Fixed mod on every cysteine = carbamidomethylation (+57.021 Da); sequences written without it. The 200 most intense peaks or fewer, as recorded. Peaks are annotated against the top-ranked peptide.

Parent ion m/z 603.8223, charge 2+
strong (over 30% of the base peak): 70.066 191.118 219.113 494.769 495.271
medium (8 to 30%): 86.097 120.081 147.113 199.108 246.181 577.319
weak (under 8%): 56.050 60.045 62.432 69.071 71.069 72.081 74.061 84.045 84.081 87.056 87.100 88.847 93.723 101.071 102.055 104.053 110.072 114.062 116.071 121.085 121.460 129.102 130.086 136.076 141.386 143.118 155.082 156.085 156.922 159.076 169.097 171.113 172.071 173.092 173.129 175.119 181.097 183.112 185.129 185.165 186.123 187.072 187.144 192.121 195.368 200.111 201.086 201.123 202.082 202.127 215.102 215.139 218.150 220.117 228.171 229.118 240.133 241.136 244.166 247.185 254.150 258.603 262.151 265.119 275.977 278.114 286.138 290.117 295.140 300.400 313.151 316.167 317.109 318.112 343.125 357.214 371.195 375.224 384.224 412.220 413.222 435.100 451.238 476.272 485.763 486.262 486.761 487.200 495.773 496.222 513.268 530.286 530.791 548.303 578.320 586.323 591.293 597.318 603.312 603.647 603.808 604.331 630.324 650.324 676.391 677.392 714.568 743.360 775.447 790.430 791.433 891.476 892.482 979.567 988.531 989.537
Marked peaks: 147.113 -> y1 +K; 246.181 -> y2 +V; 375.224 -> y3 +E; 476.272 -> y4 +T; 577.319 -> y5 +T; 676.391 -> y6 +V; 790.430 -> y7 +N; 891.476 -> y8 +T; 988.531 -> y9 +P; 494.769 -> y9 2+; 530.286 -> y10 2+ +A; 219.113 -> b2 +FA; 316.167 -> b3 +P; 630.324 -> b6 +TNV; 129.102 -> y1-H2O; 130.086 -> y1-NH3; 228.171 -> y2-H2O; 357.214 -> y3-H2O; 485.763 -> y9-H2O 2+; 191.118 -> a2; 169.097 -> int. AP; 171.113 -> int. PT-CO; 173.129 -> int. VT-CO; 181.097 -> int. PT-H2O; 183.112 -> int. VT-H2O; 199.108 -> int. PT; 201.123 -> int. VT; 229.118 -> int. EV; 295.140 -> int. PTN-H2O; 313.151 -> int. PTN; 412.220 -> int. PTNV; 513.268 -> int. PTNVT; 70.066 -> imm. P; 72.081 -> imm. V; 74.061 -> imm. T; 84.045 -> imm. E-H2O; 84.081 -> imm. K-NH3; 87.056 -> imm. N; 102.055 -> imm. E; 120.081 -> imm. F; 71.069 -> imm. P isotope; 121.085 -> imm. F isotope; 192.121 -> a2 isotope; 200.111 -> int. PT isotope; 202.127 -> int. VT isotope; 220.117 -> b2 isotope; 247.185 -> y2 isotope; 413.222 -> int. PTNV isotope; 486.262 -> y9-H2O 2+ isotope; 486.761 -> y9-H2O 2+ 2nd isotope; 495.271 -> y9 2+ isotope; 495.773 -> y9 2+ 2nd isotope; 530.791 -> y10 2+ isotope; 578.320 -> y5 isotope; 677.392 -> y6 isotope; 791.433 -> y7 isotope; 892.482 -> y8 isotope; 989.537 -> y9 isotope
Best candidate: FAPTNVTTEVK (confidence 99%)
Precursor mass error: +0.7 ppm
Intensity explained: 83%
Cleavages seen: 10 of 10
Protein: Elongation factor 1-alpha (CNAG_06125, J9W2J0)
Position in protein: 278-288
Species: Cryptococcus neoformans
Order taken from the database: none

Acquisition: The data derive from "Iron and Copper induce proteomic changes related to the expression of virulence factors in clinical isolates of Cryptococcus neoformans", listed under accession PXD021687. Species: Cryptococcus neoformans VNI. Sample conditions: strain: clinical isolate 2807 (VNI); material: cytoplasmic protein extract of yeast cells; medium: minimal medium. Proteins were proteolysed with trypsin. Instrument for these spectra: Q Exactive HF.